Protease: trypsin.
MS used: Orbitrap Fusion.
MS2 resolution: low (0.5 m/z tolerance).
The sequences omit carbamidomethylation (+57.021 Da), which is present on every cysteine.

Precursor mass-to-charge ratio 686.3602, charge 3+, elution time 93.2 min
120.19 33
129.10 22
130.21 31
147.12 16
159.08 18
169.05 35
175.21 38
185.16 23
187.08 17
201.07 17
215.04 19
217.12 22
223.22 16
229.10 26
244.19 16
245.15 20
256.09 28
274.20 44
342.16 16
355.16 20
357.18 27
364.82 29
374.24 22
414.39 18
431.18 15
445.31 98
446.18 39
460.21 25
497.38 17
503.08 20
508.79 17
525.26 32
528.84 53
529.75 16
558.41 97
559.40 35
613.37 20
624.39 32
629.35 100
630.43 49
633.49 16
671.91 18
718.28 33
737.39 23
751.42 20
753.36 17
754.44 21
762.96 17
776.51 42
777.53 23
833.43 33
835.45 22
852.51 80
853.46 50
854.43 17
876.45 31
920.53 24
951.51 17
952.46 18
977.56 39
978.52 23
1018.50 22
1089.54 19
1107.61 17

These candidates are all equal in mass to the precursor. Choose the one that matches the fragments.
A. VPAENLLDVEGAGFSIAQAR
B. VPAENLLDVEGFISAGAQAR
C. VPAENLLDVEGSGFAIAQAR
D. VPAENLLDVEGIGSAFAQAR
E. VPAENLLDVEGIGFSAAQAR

Answer: C (VPAENLLDVEGSGFAIAQAR).

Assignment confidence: 99%
Fragment annotation: 629.35 y6 | 445.31 y4 | 558.41 y5 | 852.51 b8 | 853.46 b8 isotope | 630.43 y6 isotope | 776.51 y7 | 977.56 y10 | 446.18 y4 isotope | 175.21 y1 | 559.40 y5 isotope | 169.05 a2 | 833.43 y8 | 120.19 imm F | 624.39 b6 | 920.53 y9 | 777.53 y7 isotope | 978.52 y10 isotope | 737.39 b7 | 835.45 b8-NH3 | 374.24 y3 | 1089.54 y11-NH3 | 951.51 b9 | 223.22 y4 2+